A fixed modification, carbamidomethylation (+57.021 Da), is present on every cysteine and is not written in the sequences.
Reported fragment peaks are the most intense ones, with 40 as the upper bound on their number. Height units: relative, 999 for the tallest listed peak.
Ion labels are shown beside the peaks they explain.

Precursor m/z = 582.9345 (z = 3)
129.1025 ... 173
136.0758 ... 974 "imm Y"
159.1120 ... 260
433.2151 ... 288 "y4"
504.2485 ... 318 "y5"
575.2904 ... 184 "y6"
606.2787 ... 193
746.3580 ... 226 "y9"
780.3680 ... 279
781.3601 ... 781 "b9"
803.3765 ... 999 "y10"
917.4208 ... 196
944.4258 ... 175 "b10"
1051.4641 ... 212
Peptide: RDGPPSGGGYGGGGAASGNR (prob. 0.90)
Error: -0.7 ppm
Share of listed intensity explained: 75%
Bonds covered: 6 of 19
Protein: RNA-binding protein FUS (fust-1, Q18265)
Residues: 170-189
Organism: Caenorhabditis elegans
Order not fixed by the main ion series: R1-G9, S17-R20

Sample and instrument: Sample origin: Caenorhabditis elegans. Young adult worms sonicated in PTS buffer; biotinylated proteins enriched on streptavidin agarose; reduced, alkylated, trypsin digested, detergent removed, C18 desalted. The protease used was trypsin. MS2 spectra: HCD, acquired on Q Exactive HF.